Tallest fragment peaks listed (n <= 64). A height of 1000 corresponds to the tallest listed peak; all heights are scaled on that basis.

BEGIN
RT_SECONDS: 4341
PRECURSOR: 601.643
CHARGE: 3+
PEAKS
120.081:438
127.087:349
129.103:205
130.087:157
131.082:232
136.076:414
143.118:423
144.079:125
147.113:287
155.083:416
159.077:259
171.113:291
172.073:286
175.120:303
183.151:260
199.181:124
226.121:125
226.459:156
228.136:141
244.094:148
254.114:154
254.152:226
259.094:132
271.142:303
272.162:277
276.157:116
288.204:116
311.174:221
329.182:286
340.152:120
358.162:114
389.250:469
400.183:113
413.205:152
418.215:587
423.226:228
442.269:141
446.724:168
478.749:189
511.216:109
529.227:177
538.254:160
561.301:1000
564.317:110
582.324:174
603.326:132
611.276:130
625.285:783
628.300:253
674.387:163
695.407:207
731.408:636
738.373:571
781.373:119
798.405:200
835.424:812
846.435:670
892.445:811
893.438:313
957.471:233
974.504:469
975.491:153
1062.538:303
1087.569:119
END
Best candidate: NGVEEVLGLGPLSDFEK - 99%
Modifications: none; Molecular formula: C80H127N19O28; Calculated mass: 1801.9098 Da; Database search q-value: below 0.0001; Measured neutral mass: 1801.907 Da
Matched peaks: 120.081 (imm(F)), 127.087 (int GP-CO), 129.103 (y1-H2O), 130.087 (y1-NH3), 143.118 (int LG-CO), 144.079 (a2), 147.113 (y1), 155.083 (int GP), 171.113 (int LG), 172.073 (b2), 228.136 (int GLG), 254.114 (b3-NH3), 259.094 (int EE), 271.142 (b3), 276.157 (y2), 340.152 (int VEE-H2O), 358.162 (int VEE), 400.183 (b4), 413.205 (int PLSD), 418.215 (y7++), 423.226 (y3), 446.724 (y8++), 511.216 (b5-H2O), 529.227 (b5), 538.254 (y4), 611.276 (b6-NH3), 625.285 (y5), 628.300 (b6), 738.373 (y6), 781.373 (b8-NH3), 798.405 (b8), 835.424 (y7), 892.445 (y8)

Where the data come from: Proteins were subjected to digestion with trypsin. Frag. method: HCD.